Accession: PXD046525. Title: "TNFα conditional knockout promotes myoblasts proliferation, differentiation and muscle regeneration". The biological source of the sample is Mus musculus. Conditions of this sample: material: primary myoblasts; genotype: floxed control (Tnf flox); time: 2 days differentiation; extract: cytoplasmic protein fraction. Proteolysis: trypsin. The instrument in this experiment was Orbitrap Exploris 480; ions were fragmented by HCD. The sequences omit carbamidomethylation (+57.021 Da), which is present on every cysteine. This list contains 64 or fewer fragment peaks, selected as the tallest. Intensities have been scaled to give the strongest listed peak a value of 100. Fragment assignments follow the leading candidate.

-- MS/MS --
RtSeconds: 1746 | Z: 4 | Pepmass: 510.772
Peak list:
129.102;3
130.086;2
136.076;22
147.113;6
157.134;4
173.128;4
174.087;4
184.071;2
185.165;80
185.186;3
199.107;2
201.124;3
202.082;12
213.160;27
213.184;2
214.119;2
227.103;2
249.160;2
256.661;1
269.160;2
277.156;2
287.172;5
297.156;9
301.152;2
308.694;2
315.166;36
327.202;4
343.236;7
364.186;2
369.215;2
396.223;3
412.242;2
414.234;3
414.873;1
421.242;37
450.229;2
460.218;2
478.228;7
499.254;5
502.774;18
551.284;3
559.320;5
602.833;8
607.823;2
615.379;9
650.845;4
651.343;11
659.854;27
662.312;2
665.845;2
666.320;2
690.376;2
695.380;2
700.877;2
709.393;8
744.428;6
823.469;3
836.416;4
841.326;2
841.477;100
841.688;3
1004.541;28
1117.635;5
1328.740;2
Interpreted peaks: 147.113: y(1), 1004.541: y(9), 502.774: y(9)^2+, 1117.635: y(10), 559.320: y(10)^2+, 602.833: y(11)^2+, 659.854: y(12)^2+, 297.156: b(5)^2+, 836.416: b(7), 129.102: y(1)-18, 130.086: y(1)-17, 650.845: y(12)-18^2+, 651.343: y(12)-17^2+, 315.166: int NSI, 396.223: int QAVP
Proposed peptide: HAVWVENSIVQAVPEHPK
Confidence in the match: low, 55%
Alternative assignments: VLQDLQLDQENQQDLLK, very low, 10%
Another sequence also explains some of the peaks.
Neutral mass: 2039.059 Da
Another precursor seems to contribute: LVNSLYPEGSKPVK (3+), giving 213.160: b(2), 327.202: b(3), 414.234: b(4), 615.379: y(6), 690.376: b(6), 841.477: y(8)